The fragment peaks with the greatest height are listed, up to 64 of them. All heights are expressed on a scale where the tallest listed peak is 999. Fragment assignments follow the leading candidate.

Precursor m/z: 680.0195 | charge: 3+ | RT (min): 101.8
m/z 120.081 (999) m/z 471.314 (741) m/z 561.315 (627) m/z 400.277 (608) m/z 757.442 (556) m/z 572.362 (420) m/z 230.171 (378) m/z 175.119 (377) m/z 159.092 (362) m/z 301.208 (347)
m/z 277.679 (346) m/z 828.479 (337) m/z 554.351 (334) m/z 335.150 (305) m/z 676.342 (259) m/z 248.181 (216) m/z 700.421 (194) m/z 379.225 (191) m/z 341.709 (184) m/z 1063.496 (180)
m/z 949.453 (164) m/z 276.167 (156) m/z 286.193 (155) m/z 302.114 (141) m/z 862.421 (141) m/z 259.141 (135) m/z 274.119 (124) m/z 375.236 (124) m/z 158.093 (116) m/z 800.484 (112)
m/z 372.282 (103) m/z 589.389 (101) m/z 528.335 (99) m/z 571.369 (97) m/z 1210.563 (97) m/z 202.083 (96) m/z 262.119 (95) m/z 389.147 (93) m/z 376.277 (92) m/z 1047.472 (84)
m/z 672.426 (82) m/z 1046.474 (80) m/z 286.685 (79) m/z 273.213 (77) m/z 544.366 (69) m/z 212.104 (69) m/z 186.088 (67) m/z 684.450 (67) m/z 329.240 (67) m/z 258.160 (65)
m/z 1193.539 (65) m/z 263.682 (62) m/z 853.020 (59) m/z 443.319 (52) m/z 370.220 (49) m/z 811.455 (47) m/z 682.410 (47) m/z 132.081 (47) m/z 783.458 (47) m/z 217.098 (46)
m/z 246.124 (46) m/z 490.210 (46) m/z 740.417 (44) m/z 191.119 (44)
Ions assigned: 120.081 [Imm-F], 158.093 [y1-NH3], 159.092 [Imm-W], 175.119 [y1], 186.088 [internal-QG], 202.083 [internal-NS], 230.171 [tag ion], 246.124 [internal-SW-CO], 259.141 [y2-NH3], 262.119 [internal-FN], 273.213 [a1], 274.119 [internal-SW], 276.167 [y2], 301.208 [b1], 302.114 [internal-WD], 372.282 [a2], 375.236 [y3], 389.147 [internal-SWD], 400.277 [b2], 443.319 [a3], 471.314 [b3], 544.366 [a4], 554.351 [b4-H2O], 561.315 [y4], 572.362 [b4], 672.426 [a5], 676.342 [y5], 682.410 [b5-H2O], 700.421 [b5], 740.417 [b6-NH3], 757.442 [b6], 800.484 [a7], 811.455 [b7-NH3], 828.479 [b7], 862.421 [y6], 949.453 [y7], 1046.474 [y8-NH3], 1047.472 [y8-NH3 iso1], 1063.496 [y8], 1193.539 [y9-NH3], 1210.563 [y9]
What it could be:
* (tmt)-AVATQGAFNSWDWVTR - 0.99
Monoisotopic mass: 2037.0271 Da
Taxon: Mus musculus
Neutral mass: 2037.037 Da
Residues whose order the peaks leave open: none

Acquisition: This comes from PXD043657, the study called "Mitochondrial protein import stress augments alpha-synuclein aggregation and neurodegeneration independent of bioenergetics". This sample is of Mus musculus origin. Sample conditions: material: spinal cord, Triton X-100 insoluble fraction; extract: 0.5% Triton X-100 insoluble fraction. Protein digestion was performed with trypsin. Mass spectrometer used: Orbitrap Fusion Lumos.